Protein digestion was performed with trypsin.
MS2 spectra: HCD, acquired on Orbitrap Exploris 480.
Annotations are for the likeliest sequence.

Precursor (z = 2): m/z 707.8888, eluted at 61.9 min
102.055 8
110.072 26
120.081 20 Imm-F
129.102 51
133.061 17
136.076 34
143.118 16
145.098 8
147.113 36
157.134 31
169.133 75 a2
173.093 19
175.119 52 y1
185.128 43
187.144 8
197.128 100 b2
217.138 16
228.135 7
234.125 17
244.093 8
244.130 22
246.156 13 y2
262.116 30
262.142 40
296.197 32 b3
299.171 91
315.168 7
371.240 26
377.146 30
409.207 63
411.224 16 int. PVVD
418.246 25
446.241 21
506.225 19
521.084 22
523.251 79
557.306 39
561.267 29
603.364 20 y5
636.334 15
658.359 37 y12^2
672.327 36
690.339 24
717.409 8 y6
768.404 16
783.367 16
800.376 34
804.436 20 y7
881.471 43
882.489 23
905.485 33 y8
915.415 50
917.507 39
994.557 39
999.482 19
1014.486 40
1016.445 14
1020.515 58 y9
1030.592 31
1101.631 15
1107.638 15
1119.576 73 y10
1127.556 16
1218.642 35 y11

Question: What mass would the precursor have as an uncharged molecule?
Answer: Neutral mass = 2 × (m/z − 1.00728) = 1413.763 Da.

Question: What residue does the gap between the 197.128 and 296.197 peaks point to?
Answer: That is a gap of 99.069, so it matches valine (V) (residue mass 99.068).

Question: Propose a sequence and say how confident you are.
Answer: VPVVDTSNPFIAR, very strong
Further peaks fit a co-eluting peptide: GNELKPEIIIVDQDGEPVR, charge 3, m/z 707.71; its peaks: y3 371.24, y5 557.31, y6 672.33, b8 881.47, y8 915.42, b9 994.56, y9 1014.49, b10 1107.64